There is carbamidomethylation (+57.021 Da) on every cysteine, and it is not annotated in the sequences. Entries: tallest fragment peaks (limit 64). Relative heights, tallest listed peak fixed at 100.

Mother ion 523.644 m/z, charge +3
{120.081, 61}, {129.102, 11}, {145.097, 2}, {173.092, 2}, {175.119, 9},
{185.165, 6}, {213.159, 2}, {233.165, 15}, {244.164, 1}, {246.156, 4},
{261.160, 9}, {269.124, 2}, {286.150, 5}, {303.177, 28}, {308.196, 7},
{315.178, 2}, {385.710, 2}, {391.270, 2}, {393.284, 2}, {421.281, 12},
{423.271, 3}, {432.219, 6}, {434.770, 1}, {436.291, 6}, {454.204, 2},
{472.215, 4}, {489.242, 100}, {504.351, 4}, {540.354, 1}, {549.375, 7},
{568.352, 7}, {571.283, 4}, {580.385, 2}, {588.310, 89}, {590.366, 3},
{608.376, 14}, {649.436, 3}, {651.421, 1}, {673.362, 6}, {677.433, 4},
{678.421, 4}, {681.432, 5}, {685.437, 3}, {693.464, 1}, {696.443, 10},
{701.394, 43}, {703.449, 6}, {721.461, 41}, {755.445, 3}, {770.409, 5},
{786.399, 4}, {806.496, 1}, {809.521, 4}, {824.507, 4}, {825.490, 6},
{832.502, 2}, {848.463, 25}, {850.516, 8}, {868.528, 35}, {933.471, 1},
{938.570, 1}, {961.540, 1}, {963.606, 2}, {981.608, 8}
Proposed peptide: ATKPPLLFLVGEQR [secure]
Chemical formula: C73H121N19O19 | Calculated mass: 1567.9086 Da | Share of listed intensity explained: 84%
Peak labels: 175.119 is y_1, 303.177 is y_2, 432.219 is y_3, 489.242 is y_4, 588.310 is y_5, 701.394 is y_6, 848.463 is y_7, 961.540 is y_8, 173.092 is b_2, 608.376 is b_6, 721.461 is b_7, 868.528 is b_8, 434.770 is b_8++, 981.608 is b_9, 286.150 is y_2-NH3, 472.215 is y_4-NH3, 571.283 is y_5-NH3, 590.366 is b_6-H2O, 703.449 is b_7-H2O, 850.516 is b_8-H2O, 963.606 is b_9-H2O, 145.097 is a_2, 580.385 is a_6, 693.464 is a_7, 185.165 is int LV-CO, 213.159 is int LV, 233.165 is int LF-CO, 261.160 is int LF, 308.196 is int PPL, 421.281 is int PPLL, 436.291 is int KPPL, 568.352 is int PPLLF, 681.432 is int PPLLFL, 120.081 is imm. F

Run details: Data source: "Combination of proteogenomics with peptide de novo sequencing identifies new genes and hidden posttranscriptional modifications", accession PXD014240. The sample analysed here came from Sordaria macrospora. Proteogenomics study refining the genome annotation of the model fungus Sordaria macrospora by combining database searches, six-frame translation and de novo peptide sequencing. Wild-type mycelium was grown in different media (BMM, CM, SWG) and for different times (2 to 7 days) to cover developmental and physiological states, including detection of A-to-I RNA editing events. The peptides result from digestion with trypsin.